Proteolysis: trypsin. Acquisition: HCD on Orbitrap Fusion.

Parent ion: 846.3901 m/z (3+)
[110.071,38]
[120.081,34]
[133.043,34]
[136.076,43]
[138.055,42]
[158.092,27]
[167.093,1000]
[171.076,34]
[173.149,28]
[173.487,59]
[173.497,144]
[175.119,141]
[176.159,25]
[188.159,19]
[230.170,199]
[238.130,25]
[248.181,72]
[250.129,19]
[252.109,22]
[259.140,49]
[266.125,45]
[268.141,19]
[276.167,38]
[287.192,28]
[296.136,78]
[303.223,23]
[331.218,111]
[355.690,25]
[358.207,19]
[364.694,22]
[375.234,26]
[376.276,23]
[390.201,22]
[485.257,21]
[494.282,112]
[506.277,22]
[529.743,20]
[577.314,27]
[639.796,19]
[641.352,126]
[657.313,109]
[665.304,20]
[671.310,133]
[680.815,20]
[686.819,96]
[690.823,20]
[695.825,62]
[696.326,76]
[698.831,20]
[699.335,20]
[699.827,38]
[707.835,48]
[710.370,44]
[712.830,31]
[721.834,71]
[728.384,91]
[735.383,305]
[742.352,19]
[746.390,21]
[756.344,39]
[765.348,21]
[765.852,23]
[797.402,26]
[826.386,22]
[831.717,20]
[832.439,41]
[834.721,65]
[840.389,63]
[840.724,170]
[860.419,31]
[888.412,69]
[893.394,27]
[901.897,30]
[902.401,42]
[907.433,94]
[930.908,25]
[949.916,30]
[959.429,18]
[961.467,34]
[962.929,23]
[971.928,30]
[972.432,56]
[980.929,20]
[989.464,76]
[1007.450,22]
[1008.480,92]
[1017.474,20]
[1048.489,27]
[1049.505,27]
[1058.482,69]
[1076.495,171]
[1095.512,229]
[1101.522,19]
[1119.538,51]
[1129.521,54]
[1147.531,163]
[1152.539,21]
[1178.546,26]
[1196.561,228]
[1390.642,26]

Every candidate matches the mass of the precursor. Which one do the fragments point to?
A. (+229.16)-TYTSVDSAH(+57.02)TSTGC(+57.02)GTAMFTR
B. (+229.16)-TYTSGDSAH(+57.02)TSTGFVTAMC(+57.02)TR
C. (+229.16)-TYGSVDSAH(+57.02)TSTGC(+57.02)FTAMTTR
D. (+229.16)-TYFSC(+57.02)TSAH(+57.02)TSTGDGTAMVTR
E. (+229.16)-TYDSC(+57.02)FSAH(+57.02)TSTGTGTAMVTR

Answer: D ((+229.16)-TYFSC(+57.02)TSAH(+57.02)TSTGDGTAMVTR). Matched b and y ion counts: 5 for A, 5 for B, 4 for C, 25 for D and 10 for E.

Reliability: 0.90
Ions assigned: 110.071 [imm(H)], 120.081 [imm(F)], 133.043 [imm(C(cam))], 136.076 [imm(Y)], 158.092 [y(1)-NH3], 175.119 [y(1)], 230.170 [cleaved tag], 238.130 [AH(+57.02)-CO internal], 259.140 [y(2)-NH3], 266.125 [AH(+57.02) internal], 268.141 [H(+57.02)T-CO internal], 276.167 [y(2)], 296.136 [H(+57.02)T internal], 303.223 [a(1)], 331.218 [b(1)], 358.207 [y(3)-NH3], 375.234 [y(3)], 494.282 [b(2)], 506.277 [y(4)], 577.314 [y(5)], 641.352 [b(3)], 671.310 [b(9)++], 686.819 [y(13)-H2O++], 695.825 [y(13)++], 696.326 [y(13)++ isotope], 710.370 [b(4)-H2O], 712.830 [b(10)-H2O++], 721.834 [b(10)++], 728.384 [b(4)], 735.383 [y(7)], 756.344 [b(11)-H2O++], 765.348 [b(11)++], 765.852 [y(15)-H2O++], 840.389 [p-H2O+++], 840.724 [p-NH3+++], 860.419 [a(5)], 888.412 [b(5)], 901.897 [b(14)++], 902.401 [b(14)++ isotope], 907.433 [y(9)], 961.467 [a(6)], 971.928 [b(16)-H2O++], 972.432 [b(16)-H2O++ isotope], 980.929 [b(16)++], 989.464 [b(6)], 1007.450 [b(17)-H2O++], 1008.480 [y(10)], 1058.482 [b(7)-H2O], 1076.495 [b(7)], 1095.512 [y(11)], 1119.538 [a(8)], 1129.521 [b(8)-H2O], 1147.531 [b(8)], 1178.546 [y(12)-H2O], 1196.561 [y(12)], 1390.642 [y(13)]